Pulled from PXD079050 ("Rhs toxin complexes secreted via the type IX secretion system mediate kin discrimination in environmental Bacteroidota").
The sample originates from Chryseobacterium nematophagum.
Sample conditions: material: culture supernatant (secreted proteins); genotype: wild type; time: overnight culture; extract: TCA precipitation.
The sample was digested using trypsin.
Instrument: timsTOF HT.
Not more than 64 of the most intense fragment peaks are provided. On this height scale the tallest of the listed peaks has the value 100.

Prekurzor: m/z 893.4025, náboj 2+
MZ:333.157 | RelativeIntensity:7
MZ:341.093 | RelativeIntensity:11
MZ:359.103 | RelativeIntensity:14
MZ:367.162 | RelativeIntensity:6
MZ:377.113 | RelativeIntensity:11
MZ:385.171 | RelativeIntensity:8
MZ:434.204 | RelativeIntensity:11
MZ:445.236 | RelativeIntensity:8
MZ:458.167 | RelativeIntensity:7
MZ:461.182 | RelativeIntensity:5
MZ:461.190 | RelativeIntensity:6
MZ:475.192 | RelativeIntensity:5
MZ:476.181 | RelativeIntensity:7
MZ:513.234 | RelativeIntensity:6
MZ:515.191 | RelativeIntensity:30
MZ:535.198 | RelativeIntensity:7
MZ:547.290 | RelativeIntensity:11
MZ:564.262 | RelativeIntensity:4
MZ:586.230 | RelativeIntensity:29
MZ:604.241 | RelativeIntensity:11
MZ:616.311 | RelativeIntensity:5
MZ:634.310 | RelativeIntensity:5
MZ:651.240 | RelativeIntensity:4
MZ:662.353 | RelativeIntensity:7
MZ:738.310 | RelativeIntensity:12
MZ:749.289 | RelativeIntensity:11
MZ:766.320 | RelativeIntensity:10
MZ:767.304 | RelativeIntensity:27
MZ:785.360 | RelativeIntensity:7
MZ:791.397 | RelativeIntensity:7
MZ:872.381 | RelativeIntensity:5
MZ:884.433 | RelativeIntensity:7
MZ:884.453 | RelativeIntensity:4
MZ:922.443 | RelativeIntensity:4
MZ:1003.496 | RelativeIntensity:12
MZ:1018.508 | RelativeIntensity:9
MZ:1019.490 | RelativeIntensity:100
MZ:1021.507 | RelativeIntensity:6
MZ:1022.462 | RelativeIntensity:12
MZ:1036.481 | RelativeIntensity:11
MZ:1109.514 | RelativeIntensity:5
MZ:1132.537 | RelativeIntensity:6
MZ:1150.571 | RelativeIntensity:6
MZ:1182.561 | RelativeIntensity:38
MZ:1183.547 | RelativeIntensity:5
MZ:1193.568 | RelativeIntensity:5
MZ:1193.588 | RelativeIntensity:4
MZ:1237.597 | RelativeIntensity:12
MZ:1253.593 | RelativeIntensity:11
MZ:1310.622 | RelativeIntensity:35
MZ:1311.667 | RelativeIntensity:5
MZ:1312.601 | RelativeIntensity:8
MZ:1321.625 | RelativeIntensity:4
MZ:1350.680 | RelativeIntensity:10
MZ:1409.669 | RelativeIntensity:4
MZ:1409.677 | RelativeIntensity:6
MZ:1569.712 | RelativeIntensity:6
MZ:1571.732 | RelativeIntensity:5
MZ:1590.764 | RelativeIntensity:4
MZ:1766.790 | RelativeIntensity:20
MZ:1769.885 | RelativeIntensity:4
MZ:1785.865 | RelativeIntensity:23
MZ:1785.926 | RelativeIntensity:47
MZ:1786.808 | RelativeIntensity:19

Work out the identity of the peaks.
662.353 (y5); 791.397 (y6); 922.443 (y7); 1019.490 (y8); 1182.561 (y9); 1253.593 (y10); 1310.622 (y11); 1409.677 (y12); 1569.712 (y13); 785.360 (y13^2); 377.113 (b3); 476.181 (b4); 604.241 (b6); 767.304 (b7); 359.103 (b3-18); 458.167 (b4-18); 515.191 (b5-18); 586.230 (b6-18); 749.289 (b7-18)

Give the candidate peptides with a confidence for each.
* Q[Deamidated]SC[Carbamidomethyl]VGAYPMEC[Carbamidomethyl]LQ[Deamidated]IK: confident

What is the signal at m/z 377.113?
Assignment for m/z 377.113: b3, i.e. the first 3 residues (QSC), charge 1+.

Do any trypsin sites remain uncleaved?
Zero missed sites.

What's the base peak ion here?
At m/z 1019.490: y8, corresponding to the last 8 residues (PMECLQIK), charge 1+.